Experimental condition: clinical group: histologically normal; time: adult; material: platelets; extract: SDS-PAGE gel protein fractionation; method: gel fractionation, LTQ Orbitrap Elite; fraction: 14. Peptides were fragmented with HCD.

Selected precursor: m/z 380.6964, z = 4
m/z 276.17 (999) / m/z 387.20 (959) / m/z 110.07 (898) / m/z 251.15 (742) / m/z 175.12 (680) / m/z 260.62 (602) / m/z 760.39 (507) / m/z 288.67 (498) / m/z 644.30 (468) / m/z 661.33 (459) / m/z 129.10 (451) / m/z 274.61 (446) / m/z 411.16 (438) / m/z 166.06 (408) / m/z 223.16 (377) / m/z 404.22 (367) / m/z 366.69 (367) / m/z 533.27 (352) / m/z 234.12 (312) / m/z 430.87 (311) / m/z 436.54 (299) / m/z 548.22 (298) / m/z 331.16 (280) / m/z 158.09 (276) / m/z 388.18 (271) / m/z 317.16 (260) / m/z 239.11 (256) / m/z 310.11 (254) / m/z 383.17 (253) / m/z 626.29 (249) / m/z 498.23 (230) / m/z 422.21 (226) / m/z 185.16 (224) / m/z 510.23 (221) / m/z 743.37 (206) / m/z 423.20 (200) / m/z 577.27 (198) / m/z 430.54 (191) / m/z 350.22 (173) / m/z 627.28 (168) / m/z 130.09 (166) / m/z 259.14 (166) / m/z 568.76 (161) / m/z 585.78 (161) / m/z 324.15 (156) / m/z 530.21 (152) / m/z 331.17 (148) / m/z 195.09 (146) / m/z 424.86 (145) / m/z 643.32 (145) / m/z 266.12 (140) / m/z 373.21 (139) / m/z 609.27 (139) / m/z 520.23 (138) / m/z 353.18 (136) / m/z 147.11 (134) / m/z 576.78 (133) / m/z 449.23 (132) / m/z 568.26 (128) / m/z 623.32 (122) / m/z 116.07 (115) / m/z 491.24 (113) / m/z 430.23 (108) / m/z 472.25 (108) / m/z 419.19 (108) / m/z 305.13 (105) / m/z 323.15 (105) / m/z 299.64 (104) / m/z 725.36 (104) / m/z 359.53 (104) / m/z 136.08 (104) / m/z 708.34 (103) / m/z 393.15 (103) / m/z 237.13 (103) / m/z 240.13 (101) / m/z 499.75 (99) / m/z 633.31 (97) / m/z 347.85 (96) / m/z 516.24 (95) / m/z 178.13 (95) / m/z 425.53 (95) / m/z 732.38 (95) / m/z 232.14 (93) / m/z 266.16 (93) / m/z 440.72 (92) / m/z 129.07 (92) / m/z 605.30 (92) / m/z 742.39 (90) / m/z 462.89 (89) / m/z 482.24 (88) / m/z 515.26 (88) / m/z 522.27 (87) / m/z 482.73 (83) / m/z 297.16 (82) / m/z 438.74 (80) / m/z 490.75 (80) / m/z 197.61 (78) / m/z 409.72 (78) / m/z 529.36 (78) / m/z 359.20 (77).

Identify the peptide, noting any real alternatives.
* VLHGDTHVQEQTR: near certain

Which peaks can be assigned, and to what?
110.07: imm. H, 158.09: y1-NH3, 175.12: y1, 185.16: a2, 195.09: HG internal, 223.16: LH-CO internal, 237.13: HV internal, 239.11: TH internal, 251.15: LH internal, 259.14: y2-NH3, 276.17: y2, 310.11: HGD internal, 350.22: b3, 387.20: y3-NH3, 404.22: y3, 411.16: HGDT internal, 423.20: LHGD internal, 430.23: b8²⁺, 436.54: y11³⁺, 440.72: y7-NH3²⁺, 449.23: y7²⁺, 490.75: y8-H2O²⁺, 491.24: y8-NH3²⁺, 499.75: y8²⁺, 515.26: y4-H2O, 516.24: y4-NH3, 522.27: b5, 533.27: y4, 576.78: y10-H2O²⁺, 577.27: y10-NH3²⁺, 585.78: y10²⁺, 605.30: b6-H2O, 623.32: b6, 643.32: y5-H2O, 644.30: y5-NH3, 661.33: y5, 742.39: y6-H2O, 743.37: y6-NH3, 760.39: parent²⁺

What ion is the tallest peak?
At m/z 276.17: y2, corresponding to the last 2 residues (TR), charge 1+.